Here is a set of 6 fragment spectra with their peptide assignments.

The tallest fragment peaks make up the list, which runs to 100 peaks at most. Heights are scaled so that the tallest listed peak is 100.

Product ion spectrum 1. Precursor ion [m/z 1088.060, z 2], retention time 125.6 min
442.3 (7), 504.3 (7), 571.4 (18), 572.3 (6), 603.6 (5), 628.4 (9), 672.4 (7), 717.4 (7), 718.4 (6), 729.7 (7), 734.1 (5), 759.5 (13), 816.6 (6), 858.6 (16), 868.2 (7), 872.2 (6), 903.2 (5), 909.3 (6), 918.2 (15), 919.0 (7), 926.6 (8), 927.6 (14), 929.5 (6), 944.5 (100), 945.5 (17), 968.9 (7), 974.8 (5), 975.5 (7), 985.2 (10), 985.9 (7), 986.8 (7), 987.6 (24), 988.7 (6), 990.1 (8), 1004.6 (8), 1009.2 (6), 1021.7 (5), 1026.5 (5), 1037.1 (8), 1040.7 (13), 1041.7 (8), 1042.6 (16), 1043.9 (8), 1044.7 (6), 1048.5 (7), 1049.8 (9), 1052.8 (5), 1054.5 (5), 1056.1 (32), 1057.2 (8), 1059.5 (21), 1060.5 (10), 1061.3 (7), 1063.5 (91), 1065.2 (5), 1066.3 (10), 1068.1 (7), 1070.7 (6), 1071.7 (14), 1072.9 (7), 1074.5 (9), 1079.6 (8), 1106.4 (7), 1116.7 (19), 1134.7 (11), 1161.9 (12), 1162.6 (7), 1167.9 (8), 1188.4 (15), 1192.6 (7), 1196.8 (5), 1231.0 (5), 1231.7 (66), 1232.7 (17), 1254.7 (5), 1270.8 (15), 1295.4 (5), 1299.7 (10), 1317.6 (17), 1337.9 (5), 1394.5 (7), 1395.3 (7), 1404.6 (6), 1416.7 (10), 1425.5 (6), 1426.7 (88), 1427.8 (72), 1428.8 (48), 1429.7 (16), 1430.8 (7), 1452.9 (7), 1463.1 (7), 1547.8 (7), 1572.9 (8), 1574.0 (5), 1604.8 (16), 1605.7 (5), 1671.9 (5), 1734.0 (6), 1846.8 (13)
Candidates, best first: {"(+229.16)-VLEGMVEEN(+0.98)QVNVEVTR": "very strong"}
Matched intensity: 37%
Source protein: Desmoglein-2 (DSG2, Q14126)
Taxon: Homo sapiens
Annotation: 504.3 is y4, 717.4 is y6, 816.6 is y7, 944.5 is y8, 1059.5 is y9, 1317.6 is y11, 1416.7 is y12, 1547.8 is y13, 1604.8 is y14, 1734.0 is y15, 1846.8 is y16, 442.3 is b2, 571.4 is b3, 628.4 is b4, 759.5 is b5, 858.6 is b6, 987.6 is b7, 1116.7 is b8, 1231.7 is b9, 1572.9 is b12, 1671.9 is b13, 926.6 is y8-18, 927.6 is y8-17, 1299.7 is y11-18, 572.3 is b3 isotope, 945.5 is y8 isotope, 988.7 is b7 isotope, 1060.5 is y9 isotope, 1232.7 is b9 isotope, 1574.0 is b12 isotope, 1605.7 is y14 isotope

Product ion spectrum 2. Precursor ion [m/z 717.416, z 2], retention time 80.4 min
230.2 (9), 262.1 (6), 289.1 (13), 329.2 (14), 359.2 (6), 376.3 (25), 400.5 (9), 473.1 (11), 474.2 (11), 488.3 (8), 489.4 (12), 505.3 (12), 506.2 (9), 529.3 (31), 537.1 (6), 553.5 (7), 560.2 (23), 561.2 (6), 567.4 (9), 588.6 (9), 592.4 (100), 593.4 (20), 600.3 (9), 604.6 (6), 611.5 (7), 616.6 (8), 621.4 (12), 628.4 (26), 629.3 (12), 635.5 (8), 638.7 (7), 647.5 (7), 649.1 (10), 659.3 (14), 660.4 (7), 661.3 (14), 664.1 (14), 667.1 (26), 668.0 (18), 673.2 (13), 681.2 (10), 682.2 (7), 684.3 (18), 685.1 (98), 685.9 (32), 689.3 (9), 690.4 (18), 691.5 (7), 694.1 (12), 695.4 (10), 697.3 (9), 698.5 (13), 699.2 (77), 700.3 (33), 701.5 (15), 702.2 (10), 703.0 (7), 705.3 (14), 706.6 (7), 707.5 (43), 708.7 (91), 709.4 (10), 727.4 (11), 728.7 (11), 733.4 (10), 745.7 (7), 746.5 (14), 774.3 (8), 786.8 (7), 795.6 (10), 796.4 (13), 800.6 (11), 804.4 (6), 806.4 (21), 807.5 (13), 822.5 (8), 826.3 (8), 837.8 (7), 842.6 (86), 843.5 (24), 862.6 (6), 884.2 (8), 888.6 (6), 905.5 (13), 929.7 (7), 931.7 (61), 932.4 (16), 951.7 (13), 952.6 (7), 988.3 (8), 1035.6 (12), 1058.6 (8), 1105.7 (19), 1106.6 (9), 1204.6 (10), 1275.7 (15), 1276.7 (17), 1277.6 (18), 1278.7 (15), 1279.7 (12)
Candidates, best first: {"(+229.16)-VAEVVN(+0.98)SEK(+229.16)": "very strong"}
Matched intensity: 38%
Source protein: Dedicator of cytokinesis protein 10 (DOCK10, Q96BY6)
Taxon: Homo sapiens
Annotation: 376.3 is y1, 505.3 is y2, 592.4 is y3, 707.5 is y4, 806.4 is y5, 905.5 is y6, 1105.7 is y8, 553.5 is y8(2+), 329.2 is b1, 400.5 is b2, 529.3 is b3, 628.4 is b4, 727.4 is b5, 842.6 is b6, 929.7 is b7, 1058.6 is b8, 359.2 is y1-17, 488.3 is y2-17, 690.4 is y4-17, 888.6 is y6-17, 708.7 is parent-18(2+), 593.4 is y3 isotope, 629.3 is b4 isotope, 691.5 is y4-17 isotope, 807.5 is y5 isotope, 843.5 is b6 isotope, 1106.6 is y8 isotope

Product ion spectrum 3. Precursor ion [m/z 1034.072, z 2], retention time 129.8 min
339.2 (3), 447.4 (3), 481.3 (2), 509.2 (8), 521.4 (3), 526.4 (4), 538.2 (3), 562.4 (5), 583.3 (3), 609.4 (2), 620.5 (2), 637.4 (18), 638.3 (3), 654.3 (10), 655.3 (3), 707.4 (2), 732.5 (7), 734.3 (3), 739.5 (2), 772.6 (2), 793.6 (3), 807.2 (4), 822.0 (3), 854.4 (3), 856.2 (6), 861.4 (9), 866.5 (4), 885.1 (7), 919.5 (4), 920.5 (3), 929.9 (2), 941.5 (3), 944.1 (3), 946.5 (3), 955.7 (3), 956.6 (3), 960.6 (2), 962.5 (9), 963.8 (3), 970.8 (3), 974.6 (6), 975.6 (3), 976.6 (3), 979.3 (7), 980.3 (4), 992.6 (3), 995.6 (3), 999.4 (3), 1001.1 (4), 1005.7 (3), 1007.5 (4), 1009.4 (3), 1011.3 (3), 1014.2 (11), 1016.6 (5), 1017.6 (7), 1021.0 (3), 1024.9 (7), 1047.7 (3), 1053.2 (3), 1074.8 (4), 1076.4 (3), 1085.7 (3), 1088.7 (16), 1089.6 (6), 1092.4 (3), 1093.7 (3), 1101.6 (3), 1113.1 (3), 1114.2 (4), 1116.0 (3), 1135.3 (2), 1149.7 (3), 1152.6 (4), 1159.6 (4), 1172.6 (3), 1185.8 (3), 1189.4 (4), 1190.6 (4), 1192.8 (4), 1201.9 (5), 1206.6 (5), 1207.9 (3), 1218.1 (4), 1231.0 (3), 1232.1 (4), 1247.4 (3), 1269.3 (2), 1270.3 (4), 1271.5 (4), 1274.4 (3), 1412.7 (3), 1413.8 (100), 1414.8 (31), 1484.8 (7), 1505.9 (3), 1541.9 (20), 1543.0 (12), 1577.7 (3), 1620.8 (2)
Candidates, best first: {"VQANLGAPDINIEGLDAK(+229.16)": "very strong"}
Matched intensity: 54%
Source protein: Neuroblast differentiation-associated protein AHNAK (AHNAK, Q09666)
Taxon: Homo sapiens
Annotation: 447.4 is y2, 562.4 is y3, 732.5 is y5, 861.4 is y6, 974.6 is y7, 1088.7 is y8, 1413.8 is y11, 1484.8 is y12, 1541.9 is y13, 526.4 is b5, 583.3 is b6, 654.3 is b7, 866.5 is b9, 1093.7 is b11, 1206.6 is b12, 1505.9 is b15, 1620.8 is b16, 509.2 is b5-17, 637.4 is b7-17, 734.3 is b8-17, 962.5 is b10-17, 638.3 is b7-17 isotope, 655.3 is b7 isotope, 975.6 is y7 isotope, 1089.6 is y8 isotope, 1414.8 is y11 isotope, 1543.0 is y13 isotope

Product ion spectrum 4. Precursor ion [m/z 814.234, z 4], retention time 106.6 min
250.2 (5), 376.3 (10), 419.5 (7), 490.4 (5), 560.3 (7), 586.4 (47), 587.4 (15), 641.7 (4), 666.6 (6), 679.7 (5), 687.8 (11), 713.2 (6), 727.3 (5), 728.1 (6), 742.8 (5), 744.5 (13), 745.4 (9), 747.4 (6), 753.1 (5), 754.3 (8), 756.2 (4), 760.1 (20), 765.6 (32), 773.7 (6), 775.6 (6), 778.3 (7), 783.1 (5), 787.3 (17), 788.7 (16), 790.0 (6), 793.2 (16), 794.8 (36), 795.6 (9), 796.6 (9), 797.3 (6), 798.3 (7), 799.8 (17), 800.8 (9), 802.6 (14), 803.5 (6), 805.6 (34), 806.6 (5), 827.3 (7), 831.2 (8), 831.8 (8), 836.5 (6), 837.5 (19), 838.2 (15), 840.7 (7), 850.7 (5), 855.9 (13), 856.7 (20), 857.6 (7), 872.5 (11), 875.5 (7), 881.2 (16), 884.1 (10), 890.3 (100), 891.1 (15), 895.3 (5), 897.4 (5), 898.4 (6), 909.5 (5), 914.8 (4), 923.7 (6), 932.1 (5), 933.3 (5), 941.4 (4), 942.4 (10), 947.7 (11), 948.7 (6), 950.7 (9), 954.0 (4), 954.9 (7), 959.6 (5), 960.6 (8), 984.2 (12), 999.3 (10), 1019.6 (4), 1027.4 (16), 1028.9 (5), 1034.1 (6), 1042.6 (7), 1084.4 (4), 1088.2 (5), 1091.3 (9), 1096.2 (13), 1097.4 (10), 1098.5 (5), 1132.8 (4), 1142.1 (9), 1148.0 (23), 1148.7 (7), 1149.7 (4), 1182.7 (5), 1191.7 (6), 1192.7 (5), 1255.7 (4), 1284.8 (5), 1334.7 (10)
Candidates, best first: {"(+229.16)-K(+229.16)TPEVVQSTRPIIEGSISQGTPIK(+229.16) at M+1": "strong", "(+229.16)-K(+229.16)TPEVVQ(+0.98)STRPIIEGSISQGTPIK(+229.16)": "very weak"}
Matched intensity: 33%
Source protein: Nuclear receptor corepressor 1 (NCOR1, O75376)
Taxon: Homo sapiens
Annotation (first sequence): 376.3 is y1, 586.4 is y3, 744.5 is y5, 872.5 is y6, 959.6 is y7, 855.9 is y22(3+), 793.2 is b10(2+), 1091.3 is b16(2+), 1148.0 is b17(2+), 765.6 is b17(3+), 794.8 is b18(3+), 837.5 is b19(3+), 1334.7 is b21(2+), 890.3 is b21(3+)

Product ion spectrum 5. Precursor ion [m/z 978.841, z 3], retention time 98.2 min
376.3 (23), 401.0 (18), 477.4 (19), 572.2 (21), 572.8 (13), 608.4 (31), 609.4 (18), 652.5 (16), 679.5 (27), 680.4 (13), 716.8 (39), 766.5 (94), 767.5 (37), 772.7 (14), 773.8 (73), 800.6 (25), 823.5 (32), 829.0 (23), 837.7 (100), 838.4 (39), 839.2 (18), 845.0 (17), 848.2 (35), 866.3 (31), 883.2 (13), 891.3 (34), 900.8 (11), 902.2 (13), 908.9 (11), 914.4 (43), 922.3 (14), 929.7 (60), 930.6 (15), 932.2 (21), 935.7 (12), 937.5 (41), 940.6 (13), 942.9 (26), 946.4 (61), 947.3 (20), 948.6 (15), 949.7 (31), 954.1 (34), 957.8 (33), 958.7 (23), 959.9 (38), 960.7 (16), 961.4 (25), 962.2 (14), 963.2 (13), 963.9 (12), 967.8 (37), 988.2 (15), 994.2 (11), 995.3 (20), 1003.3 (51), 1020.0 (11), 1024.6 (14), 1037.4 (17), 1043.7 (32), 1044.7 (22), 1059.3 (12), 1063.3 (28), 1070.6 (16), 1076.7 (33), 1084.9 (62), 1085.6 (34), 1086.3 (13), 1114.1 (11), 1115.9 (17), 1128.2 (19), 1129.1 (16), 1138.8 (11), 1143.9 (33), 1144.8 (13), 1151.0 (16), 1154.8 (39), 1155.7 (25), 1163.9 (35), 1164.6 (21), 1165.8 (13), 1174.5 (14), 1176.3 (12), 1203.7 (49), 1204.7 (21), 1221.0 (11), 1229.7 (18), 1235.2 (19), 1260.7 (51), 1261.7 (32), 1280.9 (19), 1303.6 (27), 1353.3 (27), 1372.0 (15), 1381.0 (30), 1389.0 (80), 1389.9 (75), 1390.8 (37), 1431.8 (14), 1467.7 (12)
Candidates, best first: {"(+229.16)-VNK(+229.16)PFVC(+57.02)QNQGC(+57.02)NYSAMTK(+229.16) at M+1": "strong"}
Matched intensity: 48%
Source protein: Zinc finger protein 292 (ZNF292, O60281)
Taxon: Homo sapiens
Annotation: 376.3 is y1, 477.4 is y2, 608.4 is y3, 679.5 is y4, 766.5 is y5, 929.7 is y6, 1043.7 is y7, 1203.7 is y8, 1260.7 is y9, 1389.0 is y10, 1303.6 is y18(2+), 800.6 is b3, 401.0 is b3(2+), 1143.9 is b6, 652.5 is b7(2+), 1431.8 is b8, 716.8 is b8(2+), 773.8 is b9(2+), 837.7 is b10(2+), 866.3 is b11(2+), 946.4 is b12(2+), 1003.3 is b13(2+), 1084.9 is b14(2+), 1128.2 is b15(2+), 1163.9 is b16(2+), 772.7 is a3, 680.4 is y4 isotope, 767.5 is y5 isotope, 930.6 is y6 isotope, 1144.8 is b6 isotope, 1204.7 is y8 isotope, 1261.7 is y9 isotope, 1389.9 is y10 isotope

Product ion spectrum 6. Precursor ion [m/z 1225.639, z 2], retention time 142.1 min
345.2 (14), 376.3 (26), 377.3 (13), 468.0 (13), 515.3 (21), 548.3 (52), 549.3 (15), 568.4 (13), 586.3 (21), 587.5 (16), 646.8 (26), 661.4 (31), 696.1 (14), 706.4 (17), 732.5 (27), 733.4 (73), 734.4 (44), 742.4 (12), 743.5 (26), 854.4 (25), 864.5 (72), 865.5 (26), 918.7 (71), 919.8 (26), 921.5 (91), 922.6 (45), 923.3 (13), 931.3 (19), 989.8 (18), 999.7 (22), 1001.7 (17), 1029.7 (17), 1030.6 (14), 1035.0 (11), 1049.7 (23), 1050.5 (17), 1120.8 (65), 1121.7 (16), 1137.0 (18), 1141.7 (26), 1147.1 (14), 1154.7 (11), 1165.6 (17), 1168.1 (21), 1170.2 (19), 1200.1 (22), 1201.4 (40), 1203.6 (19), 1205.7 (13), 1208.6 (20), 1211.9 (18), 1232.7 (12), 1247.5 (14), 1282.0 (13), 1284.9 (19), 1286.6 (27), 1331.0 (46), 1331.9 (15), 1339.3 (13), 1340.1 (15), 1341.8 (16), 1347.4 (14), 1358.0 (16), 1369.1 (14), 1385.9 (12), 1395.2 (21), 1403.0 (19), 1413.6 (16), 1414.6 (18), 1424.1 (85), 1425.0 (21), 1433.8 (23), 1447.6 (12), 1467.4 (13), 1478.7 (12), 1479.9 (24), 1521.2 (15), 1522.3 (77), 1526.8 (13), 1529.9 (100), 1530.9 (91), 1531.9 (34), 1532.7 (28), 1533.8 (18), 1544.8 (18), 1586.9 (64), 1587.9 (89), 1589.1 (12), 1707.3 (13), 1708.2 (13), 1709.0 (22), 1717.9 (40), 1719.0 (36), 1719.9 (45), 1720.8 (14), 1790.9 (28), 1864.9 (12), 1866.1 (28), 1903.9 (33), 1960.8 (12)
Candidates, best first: {"(+229.16)-N(+0.98)GIAFMGPPSQAMWALGDK(+229.16)": "very strong"}
Matched intensity: 42%
Source protein: Acetyl-CoA carboxylase 1 (ACACA, Q13085)
Taxon: Homo sapiens
Annotation: 376.3 is y1, 548.3 is y3, 661.4 is y4, 732.5 is y5, 918.7 is y6, 1049.7 is y7, 1120.8 is y8, 1529.9 is y12, 1586.9 is y13, 1717.9 is y14, 1864.9 is y15, 345.2 is b1, 515.3 is b3, 586.3 is b4, 733.4 is b5, 864.5 is b6, 921.5 is b7, 568.4 is b4-18, 1001.7 is b8-17, 549.3 is y3 isotope, 734.4 is b5 isotope, 865.5 is b6 isotope, 919.8 is y6 isotope, 922.6 is b7 isotope, 1050.5 is y7 isotope, 1121.7 is y8 isotope, 1530.9 is y12 isotope, 1719.0 is y14 isotope

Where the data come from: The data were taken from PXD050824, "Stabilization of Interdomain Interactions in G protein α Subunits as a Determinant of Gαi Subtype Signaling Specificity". Sample source (organism): Homo sapiens. The proteins underwent trypsin digestion. MS/MS on Orbitrap Fusion, fragmentation by CID. Fragment m/z values are accurate only to about 0.5.